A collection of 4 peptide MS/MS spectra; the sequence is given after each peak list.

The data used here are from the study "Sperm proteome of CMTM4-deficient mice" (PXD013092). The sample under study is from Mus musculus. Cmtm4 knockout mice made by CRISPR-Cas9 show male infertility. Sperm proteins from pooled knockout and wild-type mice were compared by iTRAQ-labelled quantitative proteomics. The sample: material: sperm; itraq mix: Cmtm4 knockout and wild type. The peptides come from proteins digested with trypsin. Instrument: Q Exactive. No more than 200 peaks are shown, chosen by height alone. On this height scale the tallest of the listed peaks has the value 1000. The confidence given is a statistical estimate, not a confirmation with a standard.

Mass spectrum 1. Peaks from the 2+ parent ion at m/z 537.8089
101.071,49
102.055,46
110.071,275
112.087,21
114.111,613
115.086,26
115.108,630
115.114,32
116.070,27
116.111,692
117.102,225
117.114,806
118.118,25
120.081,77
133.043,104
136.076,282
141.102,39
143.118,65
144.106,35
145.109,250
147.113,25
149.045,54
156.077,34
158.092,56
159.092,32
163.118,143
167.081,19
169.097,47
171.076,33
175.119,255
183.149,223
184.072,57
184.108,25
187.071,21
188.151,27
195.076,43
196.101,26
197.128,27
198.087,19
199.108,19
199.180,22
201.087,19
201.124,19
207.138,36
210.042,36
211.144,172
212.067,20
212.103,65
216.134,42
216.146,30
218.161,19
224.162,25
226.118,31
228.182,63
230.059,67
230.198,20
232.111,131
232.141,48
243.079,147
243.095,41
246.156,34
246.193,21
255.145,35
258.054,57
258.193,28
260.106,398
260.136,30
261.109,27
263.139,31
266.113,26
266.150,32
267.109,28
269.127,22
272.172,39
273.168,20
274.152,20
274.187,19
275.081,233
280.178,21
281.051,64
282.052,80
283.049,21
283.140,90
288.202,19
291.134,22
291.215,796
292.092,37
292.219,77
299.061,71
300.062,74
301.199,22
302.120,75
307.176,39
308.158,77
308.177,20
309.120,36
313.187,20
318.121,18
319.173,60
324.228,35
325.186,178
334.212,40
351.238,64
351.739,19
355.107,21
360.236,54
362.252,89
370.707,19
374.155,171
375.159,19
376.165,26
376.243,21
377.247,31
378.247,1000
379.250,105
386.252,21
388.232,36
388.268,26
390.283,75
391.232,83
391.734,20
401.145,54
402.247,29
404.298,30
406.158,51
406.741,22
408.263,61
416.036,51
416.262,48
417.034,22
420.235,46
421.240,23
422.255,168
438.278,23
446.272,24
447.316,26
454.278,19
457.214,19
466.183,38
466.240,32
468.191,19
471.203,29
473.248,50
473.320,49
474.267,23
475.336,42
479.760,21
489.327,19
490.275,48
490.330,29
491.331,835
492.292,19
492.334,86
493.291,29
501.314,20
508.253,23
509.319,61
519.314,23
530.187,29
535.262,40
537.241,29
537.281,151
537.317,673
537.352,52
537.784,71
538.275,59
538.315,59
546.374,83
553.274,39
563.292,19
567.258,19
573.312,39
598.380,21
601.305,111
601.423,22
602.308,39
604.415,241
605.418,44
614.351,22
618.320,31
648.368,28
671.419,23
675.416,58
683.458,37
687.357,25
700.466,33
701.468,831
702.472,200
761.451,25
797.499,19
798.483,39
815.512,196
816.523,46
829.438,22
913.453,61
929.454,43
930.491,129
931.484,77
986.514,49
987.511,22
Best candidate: VC[Carbamidomethyl]NPIISK[iTRAQ4plex] [0.99]
PTMs: carbamidomethylation on C2 and an iTRAQ 4-plex tag on K8 | Theoretical neutral mass: 1073.6025 Da | Precursor mass error: +0.7 ppm | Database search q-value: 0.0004 | Neutral mass: 1073.603 Da
What each peak is: 114.11 tag reporter | 115.11 tag reporter | 115.11 tag reporter | 116.11 tag reporter | 117.10 tag reporter | 117.11 tag reporter | 118.12 tag reporter 13C | 133.04 Imm-C(cam) | 145.11 whole tag | 183.15 int. PI-CO | 184.11 int. NP-CO | 201.12 int. IS | 211.14 int. PI | 212.10 int. NP | 232.11 a2 | 260.11 b2 | 261.11 b2 13C | 274.19 y1-NH3 | 275.08 int. C[Carbamidomethyl]N | 291.22 y1 | 292.22 y1 13C | 324.23 int. PII | 325.19 int. NPI | 351.24 y5^2+ | 351.74 y5^2+ 13C | 360.24 y2-H2O | 378.25 y2 | 379.25 y2 13C | 408.26 y6^2+ | 471.20 b4 | 473.32 y3-H2O | 479.76 y7-NH3^2+ | 491.33 y3 | 492.33 y3 13C | 567.26 b5-NH3 | 604.42 y4 | 605.42 y4 13C | 683.46 y5-H2O | 701.47 y5 | 702.47 y5 13C | 797.50 y6-H2O | 798.48 y6-NH3 | 815.51 y6

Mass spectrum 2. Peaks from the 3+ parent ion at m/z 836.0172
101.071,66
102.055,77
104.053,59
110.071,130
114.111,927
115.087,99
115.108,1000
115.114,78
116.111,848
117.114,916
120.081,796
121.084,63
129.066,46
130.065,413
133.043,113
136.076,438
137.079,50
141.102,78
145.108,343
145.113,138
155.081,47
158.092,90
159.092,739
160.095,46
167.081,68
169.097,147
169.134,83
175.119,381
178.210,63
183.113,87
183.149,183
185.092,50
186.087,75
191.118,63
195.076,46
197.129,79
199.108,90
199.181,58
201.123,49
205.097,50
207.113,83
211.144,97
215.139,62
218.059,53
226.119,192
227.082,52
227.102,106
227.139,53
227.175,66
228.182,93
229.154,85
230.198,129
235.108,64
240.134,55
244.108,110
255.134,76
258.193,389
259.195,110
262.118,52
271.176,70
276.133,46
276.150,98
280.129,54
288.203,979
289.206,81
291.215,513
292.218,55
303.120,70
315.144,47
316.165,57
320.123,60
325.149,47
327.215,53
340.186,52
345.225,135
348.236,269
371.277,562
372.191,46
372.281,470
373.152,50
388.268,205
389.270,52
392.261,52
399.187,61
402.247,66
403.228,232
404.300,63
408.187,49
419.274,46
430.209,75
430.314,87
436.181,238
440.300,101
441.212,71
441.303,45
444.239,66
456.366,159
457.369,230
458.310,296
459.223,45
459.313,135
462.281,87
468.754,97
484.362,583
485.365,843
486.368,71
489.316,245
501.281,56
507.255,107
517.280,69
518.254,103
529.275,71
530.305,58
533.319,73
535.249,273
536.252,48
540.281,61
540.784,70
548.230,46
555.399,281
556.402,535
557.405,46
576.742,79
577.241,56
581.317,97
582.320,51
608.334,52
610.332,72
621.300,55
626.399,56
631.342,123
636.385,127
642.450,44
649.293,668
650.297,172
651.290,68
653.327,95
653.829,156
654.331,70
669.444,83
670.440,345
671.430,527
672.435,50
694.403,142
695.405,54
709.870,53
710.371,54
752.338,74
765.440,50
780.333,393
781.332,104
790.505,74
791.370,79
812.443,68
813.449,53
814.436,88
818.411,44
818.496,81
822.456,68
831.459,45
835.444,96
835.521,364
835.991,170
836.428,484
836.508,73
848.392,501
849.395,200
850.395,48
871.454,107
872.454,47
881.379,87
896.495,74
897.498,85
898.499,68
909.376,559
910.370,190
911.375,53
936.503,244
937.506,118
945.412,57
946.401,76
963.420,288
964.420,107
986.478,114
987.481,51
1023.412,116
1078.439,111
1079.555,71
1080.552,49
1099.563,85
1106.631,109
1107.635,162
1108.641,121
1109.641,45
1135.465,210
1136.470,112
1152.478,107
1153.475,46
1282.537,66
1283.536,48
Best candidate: [iTRAQ4plex]-MC[Carbamidomethyl]VNMEWGAFGDN[Deamidated]GC[Carbamidomethyl]LDDLR selected as M+1 [0.90]
PTMs: an iTRAQ 4-plex tag on the N-terminus, carbamidomethylation on C2, deamidation on N13 and carbamidomethylation on C15 | Theoretical neutral mass: 2504.0351 Da | Neutral mass: 2505.030 Da (M+1 peak)
What each peak is: 102.06 Imm-E | 104.05 Imm-M | 114.11 tag reporter | 115.11 tag reporter | 115.11 tag reporter | 116.11 tag reporter | 117.11 tag reporter | 120.08 Imm-F | 121.08 Imm-F 13C | 133.04 Imm-C(cam) | 145.11 whole tag | 158.09 y1-NH3 | 159.09 Imm-W | 160.10 Imm-W 13C | 175.12 y1 | 271.18 y2-NH3 | 276.13 int. GAF | 276.15 b1 | 288.20 y2 | 289.21 y2 13C | 315.14 int. WGA | 320.12 int. FGD | 373.15 int. EWG | 403.23 y3 | 408.19 a2 | 436.18 b2 | 507.26 a3 | 518.25 y4 | 535.25 b3 | 536.25 b3 13C | 621.30 a4 | 631.34 y5 | 649.29 b4 | 650.30 b4 13C | 752.34 a5 | 780.33 b5 | 781.33 b5 13C | 791.37 y6 | 848.39 y7 | 849.40 y7 13C | 850.40 y7 13C2 | 881.38 a6 | 909.38 b6 | 945.41 y8-H2O | 946.40 y8-NH3 | 963.42 y8 | 964.42 y8 13C | 1078.44 y9 | 1135.47 y10 | 1136.47 y10 13C | 1152.48 b8 | 1153.48 b8 13C | 1282.54 y11 | 1283.54 y11 13C

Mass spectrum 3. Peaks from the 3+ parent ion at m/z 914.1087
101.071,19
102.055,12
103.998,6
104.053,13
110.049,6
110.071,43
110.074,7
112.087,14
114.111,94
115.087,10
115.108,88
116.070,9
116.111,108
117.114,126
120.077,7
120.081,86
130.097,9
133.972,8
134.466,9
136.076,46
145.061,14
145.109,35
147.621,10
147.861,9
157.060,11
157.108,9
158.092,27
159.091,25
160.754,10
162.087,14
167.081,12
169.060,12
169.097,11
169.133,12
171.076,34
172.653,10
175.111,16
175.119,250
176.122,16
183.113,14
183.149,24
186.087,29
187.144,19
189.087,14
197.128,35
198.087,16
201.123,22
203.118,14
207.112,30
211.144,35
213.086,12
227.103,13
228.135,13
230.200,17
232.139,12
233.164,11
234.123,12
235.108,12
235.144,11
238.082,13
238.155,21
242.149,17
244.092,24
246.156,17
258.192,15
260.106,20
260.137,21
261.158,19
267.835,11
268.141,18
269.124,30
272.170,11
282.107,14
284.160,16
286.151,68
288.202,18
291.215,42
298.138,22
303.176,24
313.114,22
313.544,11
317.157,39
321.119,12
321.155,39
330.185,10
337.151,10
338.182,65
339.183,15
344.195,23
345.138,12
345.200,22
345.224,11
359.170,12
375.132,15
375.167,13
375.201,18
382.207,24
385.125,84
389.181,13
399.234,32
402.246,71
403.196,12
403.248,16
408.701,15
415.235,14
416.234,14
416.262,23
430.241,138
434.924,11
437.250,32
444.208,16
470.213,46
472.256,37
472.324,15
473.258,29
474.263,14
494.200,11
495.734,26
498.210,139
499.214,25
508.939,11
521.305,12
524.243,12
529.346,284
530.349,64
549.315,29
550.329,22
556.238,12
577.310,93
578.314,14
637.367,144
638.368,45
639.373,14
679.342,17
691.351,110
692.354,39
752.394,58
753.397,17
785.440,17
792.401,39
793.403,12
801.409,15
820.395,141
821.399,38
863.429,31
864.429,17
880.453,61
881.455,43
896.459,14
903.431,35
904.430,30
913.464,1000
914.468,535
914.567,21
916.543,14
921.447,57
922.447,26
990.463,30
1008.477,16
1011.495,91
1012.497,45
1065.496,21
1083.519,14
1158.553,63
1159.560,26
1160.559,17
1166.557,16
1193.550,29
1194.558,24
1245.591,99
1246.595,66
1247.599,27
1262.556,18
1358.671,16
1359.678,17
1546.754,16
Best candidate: [iTRAQ4plex]-N[Deamidated]GIFNETSGQSTLSFMQDSLVYR selected as M+1 [0.90]
PTMs: an iTRAQ 4-plex tag on the N-terminus and deamidation on N1 | Theoretical neutral mass: 2738.2979 Da | Neutral mass: 2739.304 Da (M+1 peak)
What each peak is: 101.07 Imm-Q | 102.06 Imm-E | 104.05 Imm-M | 112.09 Imm-R-NH3 | 114.11 tag reporter | 115.11 tag reporter | 116.11 tag reporter | 117.11 tag reporter | 120.08 Imm-F | 136.08 Imm-Y | 145.06 int. SG | 145.11 whole tag | 157.11 y1-H2O | 158.09 y1-NH3 | 171.08 int. TS-H2O | 175.12 y1 | 176.12 y1 13C | 183.11 int. LS-H2O | 186.09 int. GQ | 189.09 int. TS | 201.12 int. LS | 207.11 int. SF-CO | 232.14 a1 | 233.16 int. IF-CO | 235.11 int. SF | 244.09 int. NE | 260.11 int. MQ | 260.14 b1 | 261.16 int. IF | 317.16 b2 | 321.16 y2-NH3 | 338.18 y2 | 339.18 y2 13C | 345.14 int. NET | 375.13 int. MQD | 375.20 int. IFN | 402.25 a3 | 403.25 a3 13C | 430.24 b3 | 437.25 y3 | 444.21 int. QDSL | 549.32 a4 | 550.33 y4 | 577.31 b4 | 578.31 b4 13C | 637.37 y5 | 638.37 y5 13C | 639.37 y5 13C2 | 691.35 b5 | 692.35 b5 13C | 752.39 y6 | 753.40 y6 13C | 792.40 a6 | 793.40 a6 13C | 820.40 b6 | 821.40 b6 13C | 863.43 y7-NH3 | 864.43 y7-NH3 13C | 880.45 y7 | 881.46 y7 13C | 903.43 b7-H2O | 904.43 b7-H2O 13C | 921.45 b7 | 922.45 b7 13C | 990.46 b8-H2O | 1008.48 b8 | 1011.50 y8 | 1012.50 y8 13C | 1065.50 b9 | 1158.55 y9 | 1159.56 y9 13C | 1160.56 y9 13C2 | 1193.55 b10 | 1194.56 b10 13C | 1245.59 y10 | 1246.60 y10 13C | 1247.60 y10 13C2 | 1358.67 y11 | 1359.68 y11 13C | 1546.75 y13

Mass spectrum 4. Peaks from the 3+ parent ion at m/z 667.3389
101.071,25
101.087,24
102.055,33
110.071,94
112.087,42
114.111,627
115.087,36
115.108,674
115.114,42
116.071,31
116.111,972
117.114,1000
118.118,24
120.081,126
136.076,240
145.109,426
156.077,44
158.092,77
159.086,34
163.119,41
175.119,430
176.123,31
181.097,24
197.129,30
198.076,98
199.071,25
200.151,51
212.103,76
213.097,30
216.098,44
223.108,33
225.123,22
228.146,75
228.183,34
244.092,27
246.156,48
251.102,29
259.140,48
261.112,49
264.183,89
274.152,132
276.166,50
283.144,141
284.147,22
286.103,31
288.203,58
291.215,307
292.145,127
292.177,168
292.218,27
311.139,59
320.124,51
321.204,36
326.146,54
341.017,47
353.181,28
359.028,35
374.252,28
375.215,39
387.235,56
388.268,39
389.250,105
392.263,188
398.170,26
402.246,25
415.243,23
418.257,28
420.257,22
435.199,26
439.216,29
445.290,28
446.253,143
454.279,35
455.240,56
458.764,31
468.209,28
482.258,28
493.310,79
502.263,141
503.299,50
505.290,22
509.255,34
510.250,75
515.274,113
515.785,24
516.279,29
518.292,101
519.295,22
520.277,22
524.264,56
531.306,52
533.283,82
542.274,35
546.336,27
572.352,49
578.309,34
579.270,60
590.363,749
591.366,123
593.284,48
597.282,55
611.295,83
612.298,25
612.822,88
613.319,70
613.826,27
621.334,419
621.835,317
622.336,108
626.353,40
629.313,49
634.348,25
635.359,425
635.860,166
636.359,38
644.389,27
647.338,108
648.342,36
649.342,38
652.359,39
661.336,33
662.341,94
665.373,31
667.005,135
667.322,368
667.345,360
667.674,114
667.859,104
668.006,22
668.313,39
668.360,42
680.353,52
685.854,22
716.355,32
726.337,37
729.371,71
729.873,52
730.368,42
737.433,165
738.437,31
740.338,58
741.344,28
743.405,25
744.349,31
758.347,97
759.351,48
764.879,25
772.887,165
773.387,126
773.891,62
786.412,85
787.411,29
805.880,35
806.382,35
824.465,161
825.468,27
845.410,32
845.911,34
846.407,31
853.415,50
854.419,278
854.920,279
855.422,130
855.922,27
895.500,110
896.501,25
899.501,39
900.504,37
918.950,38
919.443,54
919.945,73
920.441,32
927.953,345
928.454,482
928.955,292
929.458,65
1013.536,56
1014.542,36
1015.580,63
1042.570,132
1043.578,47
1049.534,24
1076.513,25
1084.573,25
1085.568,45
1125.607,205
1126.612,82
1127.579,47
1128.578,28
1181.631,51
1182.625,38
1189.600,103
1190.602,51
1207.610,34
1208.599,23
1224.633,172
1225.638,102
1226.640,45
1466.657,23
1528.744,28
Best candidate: [iTRAQ4plex]-FYSSEPNNLREELTR selected as M+1 [0.99]
PTMs: an iTRAQ 4-plex tag on the N-terminus | Theoretical neutral mass: 1997.9929 Da | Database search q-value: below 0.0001 | Neutral mass: 1998.995 Da (M+1 peak)
What each peak is: 102.06 Imm-E | 112.09 Imm-R-NH3 | 114.11 tag reporter | 115.11 tag reporter | 115.11 tag reporter | 116.11 tag reporter | 117.11 tag reporter | 118.12 tag reporter 13C | 120.08 Imm-F | 136.08 Imm-Y | 145.11 whole tag | 158.09 y1-NH3 | 175.12 y1 | 176.12 y1 13C | 259.14 y2-NH3 | 264.18 a1 | 276.17 y2 | 292.18 b1 | 326.15 int. PNN | 389.25 y3 | 455.24 b2 | 458.76 y7^2+ | 515.79 y8^2+ | 518.29 y4 | 519.30 y4 13C | 524.26 b3-H2O | 542.27 b3 | 611.30 b4-H2O | 612.30 b4-H2O 13C | 612.82 y10-NH3^2+ | 613.32 y10-NH3^2+ 13C | 613.83 y10-NH3^2+ 13C2 | 621.33 y10^2+ | 621.84 y10^2+ 13C | 622.34 y10^2+ 13C2 | 629.31 b4 | 647.34 y5 | 648.34 y5 13C | 661.34 precursor-NH3^3+ | 667.01 precursor^3+ | 667.35 precursor^3+ 13C | 667.67 precursor^3+ 13C2 | 668.01 precursor^3+ 13C3 | 685.85 y11^2+ | 729.37 y12^2+ | 729.87 y12^2+ 13C | 730.37 y12^2+ 13C2 | 740.34 b5-H2O | 741.34 b5-H2O 13C | 758.35 b5 | 759.35 b5 13C | 772.89 y13^2+ | 773.39 y13^2+ 13C | 773.89 y13^2+ 13C2 | 786.41 y6-NH3 | 787.41 y6-NH3 13C | 805.88 b12^2+ | 806.38 b12^2+ 13C | 845.41 y14-H2O^2+ | 845.91 y14-H2O^2+ 13C | 846.41 y14-H2O^2+ 13C2 | 853.42 b13-H2O^2+ | 854.42 y14^2+ | 854.92 y14^2+ 13C | 855.42 y14^2+ 13C2 | 855.92 y14^2+ 13C3 | 899.50 y7-NH3 | 900.50 y7-NH3 13C | 1013.54 y8-NH3 | 1014.54 y8-NH3 13C | 1127.58 y9-NH3 | 1128.58 y9-NH3 13C | 1224.63 y10-NH3 | 1225.64 y10-NH3 13C | 1226.64 y10-NH3 13C2